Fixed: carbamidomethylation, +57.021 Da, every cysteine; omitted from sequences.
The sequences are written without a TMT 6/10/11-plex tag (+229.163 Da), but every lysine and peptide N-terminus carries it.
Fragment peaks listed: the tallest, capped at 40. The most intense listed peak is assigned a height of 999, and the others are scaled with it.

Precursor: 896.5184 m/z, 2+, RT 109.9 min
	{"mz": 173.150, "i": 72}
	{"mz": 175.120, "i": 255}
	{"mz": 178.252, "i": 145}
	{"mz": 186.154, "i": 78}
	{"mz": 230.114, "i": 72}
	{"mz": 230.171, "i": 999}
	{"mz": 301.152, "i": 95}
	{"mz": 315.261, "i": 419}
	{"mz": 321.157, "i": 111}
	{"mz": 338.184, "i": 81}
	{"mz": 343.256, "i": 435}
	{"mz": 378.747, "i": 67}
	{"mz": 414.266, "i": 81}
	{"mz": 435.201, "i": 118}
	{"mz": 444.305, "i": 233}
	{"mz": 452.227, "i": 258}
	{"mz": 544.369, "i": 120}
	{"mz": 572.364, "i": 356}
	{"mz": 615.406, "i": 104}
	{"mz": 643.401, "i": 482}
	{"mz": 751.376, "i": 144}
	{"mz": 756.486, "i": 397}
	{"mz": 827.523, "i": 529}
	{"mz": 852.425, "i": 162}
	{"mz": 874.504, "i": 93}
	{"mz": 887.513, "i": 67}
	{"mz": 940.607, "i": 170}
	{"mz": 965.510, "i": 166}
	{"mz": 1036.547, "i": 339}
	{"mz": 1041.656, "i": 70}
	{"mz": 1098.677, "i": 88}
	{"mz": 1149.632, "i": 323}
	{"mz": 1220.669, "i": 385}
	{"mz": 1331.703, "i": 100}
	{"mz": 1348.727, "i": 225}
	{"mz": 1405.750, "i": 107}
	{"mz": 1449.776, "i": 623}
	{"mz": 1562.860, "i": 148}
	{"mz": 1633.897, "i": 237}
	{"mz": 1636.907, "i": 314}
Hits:
1) ITQALALTGLENYR (almost certain)
Mods: only the fixed ones
Chemical formula: C77[13C]4H135N20[15N]O24
Monoisotopic mass: 1791.0093 Da
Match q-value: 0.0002
Protein match: ABC transporter related (Dhaf_3888, B8FSB6)
Species: Desulfitobacterium hafniense
Precursor neutral mass: 1791.022 Da
Ions assigned:
m/z 175.120: y(1)
m/z 338.184: y(2)
m/z 452.227: y(3)
m/z 751.376: y(6)
m/z 852.425: y(7)
m/z 965.510: y(8)
m/z 1036.547: y(9)
m/z 1149.632: y(10)
m/z 1220.669: y(11)
m/z 1348.727: y(12)
m/z 1449.776: y(13)
m/z 343.256: b(1)
m/z 444.305: b(2)
m/z 572.364: b(3)
m/z 643.401: b(4)
m/z 756.486: b(5)
m/z 827.523: b(6)
m/z 940.607: b(7)
m/z 1041.656: b(8)
m/z 1098.677: b(9)
m/z 321.157: y(2)-NH3
m/z 435.201: y(3)-NH3
m/z 1331.703: y(12)-NH3
m/z 315.261: a(1)
m/z 544.369: a(3)
m/z 615.406: a(4)
m/z 887.513: parent-H2O++
m/z 230.114: int. TQ
m/z 301.152: int. TQA
m/z 230.171: intact tag

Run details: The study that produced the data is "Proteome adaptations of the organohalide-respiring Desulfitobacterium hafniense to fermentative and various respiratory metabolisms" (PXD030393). The sample was taken from Desulfitobacterium hafniense DCB-2. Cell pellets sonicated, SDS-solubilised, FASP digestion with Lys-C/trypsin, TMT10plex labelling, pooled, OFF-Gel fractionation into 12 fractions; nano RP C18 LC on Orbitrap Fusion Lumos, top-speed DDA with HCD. Conditions of this sample: strain: DCB-2; material: cells; extract: OFF-Gel peptide fraction; fraction: 07. The proteins had been digested by trypsin. Measured on Orbitrap Fusion Lumos (HCD).